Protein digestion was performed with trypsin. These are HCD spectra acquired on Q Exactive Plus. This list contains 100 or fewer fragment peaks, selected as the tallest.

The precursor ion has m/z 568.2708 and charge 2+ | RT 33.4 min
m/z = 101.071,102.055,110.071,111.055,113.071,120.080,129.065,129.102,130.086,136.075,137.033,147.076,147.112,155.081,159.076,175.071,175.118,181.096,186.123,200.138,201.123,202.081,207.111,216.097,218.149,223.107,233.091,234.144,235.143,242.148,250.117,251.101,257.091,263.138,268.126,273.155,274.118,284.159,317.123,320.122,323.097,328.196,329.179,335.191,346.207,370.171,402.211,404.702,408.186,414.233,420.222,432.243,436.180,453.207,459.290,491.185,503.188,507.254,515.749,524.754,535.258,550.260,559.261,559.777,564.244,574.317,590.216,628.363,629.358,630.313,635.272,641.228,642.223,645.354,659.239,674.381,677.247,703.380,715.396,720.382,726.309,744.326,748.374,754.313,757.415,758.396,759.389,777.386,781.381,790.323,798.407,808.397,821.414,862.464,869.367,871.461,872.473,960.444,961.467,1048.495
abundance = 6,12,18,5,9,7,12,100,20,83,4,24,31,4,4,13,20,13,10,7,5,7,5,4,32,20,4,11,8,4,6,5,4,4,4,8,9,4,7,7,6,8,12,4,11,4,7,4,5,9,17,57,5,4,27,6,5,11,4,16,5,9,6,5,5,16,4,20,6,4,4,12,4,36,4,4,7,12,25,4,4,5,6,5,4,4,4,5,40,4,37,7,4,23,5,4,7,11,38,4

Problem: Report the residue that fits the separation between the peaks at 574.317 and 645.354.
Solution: The residue mass of alanine (A) is 71.037, which matches the gap of 71.037.

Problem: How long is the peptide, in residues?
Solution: Length: 10 residues.

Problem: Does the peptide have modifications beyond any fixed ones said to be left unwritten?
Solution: Yes. Mods: oxidation on H4.

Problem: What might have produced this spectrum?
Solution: {"SSYH(ox)ADLQAK": "90%"}

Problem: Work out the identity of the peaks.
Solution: y1+ +K at 147.11, y2+ +A at 218.15, y3+ +Q at 346.21, y4+ +L at 459.29, y5+ +D at 574.32, y6+ +A at 645.35, y7+ +H(ox) at 798.41, y8+ +Y at 961.47, y9+ +S at 1048.50, y9++ at 524.75, b2+ +SS at 175.07, b4+ +YH(ox) at 491.19, b6+ +AD at 677.25, y1-H2O+ at 129.10, y1-NH3+ at 130.09, y2-H2O+ at 200.14, y2-NH3+ at 201.12, y3-H2O+ at 328.20, y3-NH3+ at 329.18, y7-NH3+ at 781.38, y9-H2O++ at 515.75, b3-H2O+ at 320.12, b6-H2O+ at 659.24, a2+ at 147.08, precursor-H2O++ at 559.26, internal SY-CO at 223.11, internal SY-H2O at 233.09, internal LQ at 242.15, internal SY at 251.10, internal YH(ox) at 317.12, internal H(ox)ADL at 453.21, internal YH(ox)AD at 503.19, imm. Q at 101.07, imm. H at 110.07, imm. Y at 136.08

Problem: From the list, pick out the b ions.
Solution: b2, b4 and b6.

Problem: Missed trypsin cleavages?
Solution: Missed cleavages: none.

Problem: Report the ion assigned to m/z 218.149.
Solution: m/z 218.149 is y2+: the last 2 residues (AK), charge 1+.